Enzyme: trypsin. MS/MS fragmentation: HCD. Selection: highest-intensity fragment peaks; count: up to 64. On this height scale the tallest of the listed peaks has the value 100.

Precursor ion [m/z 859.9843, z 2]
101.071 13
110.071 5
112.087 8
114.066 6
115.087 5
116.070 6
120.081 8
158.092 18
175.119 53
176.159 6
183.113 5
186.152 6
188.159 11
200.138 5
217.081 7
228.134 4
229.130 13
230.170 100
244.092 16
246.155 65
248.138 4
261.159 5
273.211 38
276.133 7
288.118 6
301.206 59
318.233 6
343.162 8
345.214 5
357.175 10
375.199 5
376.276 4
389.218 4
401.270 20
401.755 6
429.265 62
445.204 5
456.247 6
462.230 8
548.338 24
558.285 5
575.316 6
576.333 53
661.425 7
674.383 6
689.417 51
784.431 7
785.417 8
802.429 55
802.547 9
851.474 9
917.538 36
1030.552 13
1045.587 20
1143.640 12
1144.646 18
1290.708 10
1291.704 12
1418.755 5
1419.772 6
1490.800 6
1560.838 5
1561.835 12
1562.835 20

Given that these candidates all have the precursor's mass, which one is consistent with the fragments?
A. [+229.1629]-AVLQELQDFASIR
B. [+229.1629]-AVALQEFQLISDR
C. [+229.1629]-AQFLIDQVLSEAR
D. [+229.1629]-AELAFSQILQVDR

Best fit: C
Looking at matched b and y ions, we get 3 for A, 3 for B, 17 for C and 4 for D.

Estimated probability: 90%
Fragment matches: [(101.071, "imm. Q"), (112.087, "imm. R-NH3"), (120.081, "imm. F"), (158.092, "y1-NH3"), (175.119, "y1"), (200.138, "internal QV-CO"), (217.081, "internal SE"), (228.134, "internal QV"), (229.130, "y2-NH3"), (230.170, "whole tag"), (244.092, "internal DQ"), (246.155, "y2"), (248.138, "internal QF-CO"), (261.159, "internal FL"), (273.211, "a1"), (276.133, "internal QF"), (288.118, "internal SEA"), (301.206, "b1"), (343.162, "internal DQV"), (357.175, "internal IDQ"), (375.199, "y3"), (389.218, "internal QFL"), (401.270, "a2"), (429.265, "b2"), (445.204, "y4-NH3"), (456.247, "internal IDQV"), (462.230, "y4"), (548.338, "a3"), (558.285, "y5-NH3"), (575.316, "y5"), (576.333, "b3"), (661.425, "a4"), (674.383, "y6"), (689.417, "b4"), (784.431, "y7-H2O"), (785.417, "y7-NH3"), (851.474, "precursor-NH3++"), (917.538, "b6"), (1030.552, "y9"), (1045.587, "b7"), (1143.640, "y10"), (1144.646, "b8"), (1290.708, "y11"), (1291.704, "y11 M+1"), (1418.755, "y12")]